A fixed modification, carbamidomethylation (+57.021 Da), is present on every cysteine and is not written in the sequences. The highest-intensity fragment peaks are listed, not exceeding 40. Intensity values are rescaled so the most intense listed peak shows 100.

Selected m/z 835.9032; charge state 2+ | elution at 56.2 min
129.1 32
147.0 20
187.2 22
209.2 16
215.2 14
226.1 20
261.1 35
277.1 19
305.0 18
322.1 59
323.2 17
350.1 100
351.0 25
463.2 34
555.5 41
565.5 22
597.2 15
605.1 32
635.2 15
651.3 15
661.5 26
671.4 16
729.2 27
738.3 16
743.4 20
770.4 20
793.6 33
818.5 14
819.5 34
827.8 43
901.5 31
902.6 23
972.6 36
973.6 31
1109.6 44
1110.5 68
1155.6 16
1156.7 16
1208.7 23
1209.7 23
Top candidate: WYIVHAYSNFENK
Match probability: 0.99
PTMs: none | Bond coverage: 9 of 12 | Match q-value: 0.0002 | Protein match: Transcription termination/antitermination protein NusG (nusG, A0A1S1P0P0) | Protein positions: 5-17 | Protein's organism: Methylorubrum extorquens | Precursor neutral mass: 1669.792 Da
Peaks accounted for: 129.1 -> y1-H2O; 147.0 -> y1; 261.1 -> y2; 322.1 -> a2; 350.1 -> b2; 351.0 -> b2 13C; 463.2 -> b3; 555.5 -> y9++; 605.1 -> y10++; 651.3 -> y5; 661.5 -> y11++; 671.4 -> a5; 738.3 -> y6; 770.4 -> b6; 827.8 -> precursor-NH3++; 901.5 -> y7; 972.6 -> y8; 1109.6 -> y9; 1208.7 -> y10

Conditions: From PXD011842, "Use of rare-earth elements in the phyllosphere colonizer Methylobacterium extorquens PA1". Organism of origin: Methylorubrum extorquens PA1. Experimental condition: strain: PA1; material: bacterial cells. Proteins were cut into peptides with trypsin. Instrument = Orbitrap Fusion; fragmentation = HCD. Fragment tolerance: 0.5 m/z.